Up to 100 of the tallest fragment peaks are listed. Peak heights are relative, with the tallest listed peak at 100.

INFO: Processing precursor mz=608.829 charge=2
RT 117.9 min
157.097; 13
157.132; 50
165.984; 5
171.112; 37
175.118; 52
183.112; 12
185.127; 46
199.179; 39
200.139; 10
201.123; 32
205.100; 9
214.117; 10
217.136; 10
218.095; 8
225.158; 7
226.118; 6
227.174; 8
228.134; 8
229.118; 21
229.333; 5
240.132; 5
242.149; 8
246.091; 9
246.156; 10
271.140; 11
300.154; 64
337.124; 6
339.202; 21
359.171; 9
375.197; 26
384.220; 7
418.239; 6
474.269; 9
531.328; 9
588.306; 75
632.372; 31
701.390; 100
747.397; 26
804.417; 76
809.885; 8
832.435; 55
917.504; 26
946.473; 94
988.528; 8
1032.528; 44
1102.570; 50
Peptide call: ALDLGDTITAAR
Confidence: 99%
Monoisotopic mass: 1215.6459 Da | Bond coverage: 9 of 11 | Neutral mass: 1215.643 Da
What each peak is: 804.417 -> y8 | 300.154 -> b3 | 175.118 -> y1 | 157.132 -> a2 | 185.127 -> b2 | 1032.528 -> y10 | 632.372 -> y6 | 747.397 -> y7 | 917.504 -> y9 | 246.156 -> y2 | 531.328 -> y5 | 418.239 -> y4

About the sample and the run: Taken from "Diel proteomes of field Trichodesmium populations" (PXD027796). Digestion protease: trypsin. Measurements were performed with Q Exactive HF as the instrument.